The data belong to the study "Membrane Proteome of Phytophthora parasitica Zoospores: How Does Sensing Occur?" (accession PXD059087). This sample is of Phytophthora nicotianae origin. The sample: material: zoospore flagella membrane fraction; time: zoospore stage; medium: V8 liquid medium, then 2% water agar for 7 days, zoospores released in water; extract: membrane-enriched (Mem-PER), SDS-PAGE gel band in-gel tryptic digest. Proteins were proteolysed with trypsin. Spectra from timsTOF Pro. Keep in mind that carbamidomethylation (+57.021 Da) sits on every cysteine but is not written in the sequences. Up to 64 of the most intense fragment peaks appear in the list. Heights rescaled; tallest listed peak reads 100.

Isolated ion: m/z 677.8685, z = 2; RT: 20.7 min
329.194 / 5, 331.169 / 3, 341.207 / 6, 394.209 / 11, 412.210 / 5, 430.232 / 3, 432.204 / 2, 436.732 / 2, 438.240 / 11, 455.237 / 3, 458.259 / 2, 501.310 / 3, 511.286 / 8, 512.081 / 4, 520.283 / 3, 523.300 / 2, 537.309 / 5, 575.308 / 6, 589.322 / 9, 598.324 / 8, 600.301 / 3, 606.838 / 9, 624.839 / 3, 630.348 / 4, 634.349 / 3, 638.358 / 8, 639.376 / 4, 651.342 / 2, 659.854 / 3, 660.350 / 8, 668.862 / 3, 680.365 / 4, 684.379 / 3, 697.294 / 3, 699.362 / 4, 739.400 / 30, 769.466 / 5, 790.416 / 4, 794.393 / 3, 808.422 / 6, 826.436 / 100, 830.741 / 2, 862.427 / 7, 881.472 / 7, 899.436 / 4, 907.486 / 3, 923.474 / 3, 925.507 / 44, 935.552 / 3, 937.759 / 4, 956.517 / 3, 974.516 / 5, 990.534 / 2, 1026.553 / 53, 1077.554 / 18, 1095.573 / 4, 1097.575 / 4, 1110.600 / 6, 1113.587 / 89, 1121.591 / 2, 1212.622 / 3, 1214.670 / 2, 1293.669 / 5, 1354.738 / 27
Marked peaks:
ion	m/z
y4	438.240
y5 +V	537.309
y6 +T	638.358
y7 +T	739.400
y8 +S	826.436
y9 +V	925.507
y10 +T	1026.553
y11 +S	1113.587
y12^2 +V	606.838
b5	430.232
b11	974.516
b12 +F	1121.591
y5-NH3	520.283
y8-H2O	808.422
y9-H2O	907.486
y11-H2O	1095.573
b6-H2O	511.286
b7-H2O	598.324
b8-H2O	699.362
b11-H2O	956.517
precursor-H2O^2	668.862
precursor	1354.738
Candidate: AAVSTVSTTVGFSK
How sure: 99%
Other candidates: none in contention
Chemical formula: C59H99N15O21 | Cleavages seen: 11 of 13 | Neutral mass: 1353.722 Da | Residues the ladder does not order: S13-K14